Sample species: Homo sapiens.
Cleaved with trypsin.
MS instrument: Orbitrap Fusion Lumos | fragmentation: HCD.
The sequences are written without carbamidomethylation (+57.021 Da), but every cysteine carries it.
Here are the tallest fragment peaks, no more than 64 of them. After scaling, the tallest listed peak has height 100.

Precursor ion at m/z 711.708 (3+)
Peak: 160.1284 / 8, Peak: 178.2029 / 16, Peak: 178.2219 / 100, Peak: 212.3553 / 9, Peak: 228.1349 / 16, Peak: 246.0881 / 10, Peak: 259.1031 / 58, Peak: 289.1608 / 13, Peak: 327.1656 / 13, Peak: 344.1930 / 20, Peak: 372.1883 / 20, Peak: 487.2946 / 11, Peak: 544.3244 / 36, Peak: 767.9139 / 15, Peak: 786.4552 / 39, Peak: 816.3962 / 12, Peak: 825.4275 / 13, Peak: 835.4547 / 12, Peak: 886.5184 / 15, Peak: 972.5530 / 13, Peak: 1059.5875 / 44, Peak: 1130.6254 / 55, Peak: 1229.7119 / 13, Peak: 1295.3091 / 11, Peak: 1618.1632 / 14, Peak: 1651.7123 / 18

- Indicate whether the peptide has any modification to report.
  Yes. Modification entry: a diglycine remnant of ubiquitin on K15.

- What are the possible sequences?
  SGNIINMSSVASSVK[+114.0429]GVVNR
Certainty: 99%

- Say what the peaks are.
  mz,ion
289.1608,y2
487.2946,y4
544.3244,y5
786.4552,y6
972.5530,y8
1059.5875,y9
1130.6254,y10
1229.7119,y11
767.9139,y14(2+)
259.1031,b3
372.1883,b4
816.3962,y15-NH3(2+)
344.1930,a4
228.1349,int NI
246.0881,int NM

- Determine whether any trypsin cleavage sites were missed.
  Missed cleavages: none.

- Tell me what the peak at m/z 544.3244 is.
  It is y5 at m/z 544.3244: the last 5 residues (GVVNR), charge 1+.

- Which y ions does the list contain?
  y2, y4, y5, y6, y8, y9, y10, y11 and y14.

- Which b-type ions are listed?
  b3 and b4.